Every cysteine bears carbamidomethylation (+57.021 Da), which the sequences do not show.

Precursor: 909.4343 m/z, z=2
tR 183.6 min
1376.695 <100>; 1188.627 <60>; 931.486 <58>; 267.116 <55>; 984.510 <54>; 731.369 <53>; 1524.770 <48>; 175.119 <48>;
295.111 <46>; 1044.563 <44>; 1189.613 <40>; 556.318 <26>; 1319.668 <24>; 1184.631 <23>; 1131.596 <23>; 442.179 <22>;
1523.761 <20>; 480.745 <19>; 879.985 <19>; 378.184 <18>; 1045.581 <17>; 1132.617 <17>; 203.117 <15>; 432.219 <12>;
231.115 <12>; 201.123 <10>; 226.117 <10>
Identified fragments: y1+ at 175.119, y4+ at 432.219, y7+ at 731.369, y9+ at 931.486, y10+ at 1044.563, y11+ at 1131.596, y12+ at 1188.627, y13+ at 1319.668, y14+ at 1376.695, y15+ at 1523.761, b2+ at 295.111, b3+ at 442.179, b3-CH4SO+ at 378.184, a2+ at 267.116, SL internal at 201.123
Assignment: M[Oxidation]FFGMGSLSLGELAGER - confident, 99%
Modified residues: oxidation on M1; Elemental formula: C79H124N20O25S2; Monoisotopic mass: 1816.8488 Da; Explained intensity: 66%; Protein match: Insulin-cleaving metalloproteinase outer membrane protein (icmP, Q9HW32); Taxon: Pseudomonas aeruginosa; Neutral mass: 1816.854 Da

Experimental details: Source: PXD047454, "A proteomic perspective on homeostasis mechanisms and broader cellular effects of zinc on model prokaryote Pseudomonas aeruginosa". Biological source: Pseudomonas aeruginosa PAO1. Cell pellets lysed in HEPES/SDS, benzonase, DTT/iodoacetamide, magnetic bead (SP3-like) clean-up, trypsin digestion; C18 nanoLC 240-min gradient on Q Exactive, DDA top10 and DIA 24 m/z windows. The sample: material: cells; medium: M9 minimal medium; time: 16 h (mid-log phase). The enzyme used for digestion was trypsin. Spectra from Q Exactive.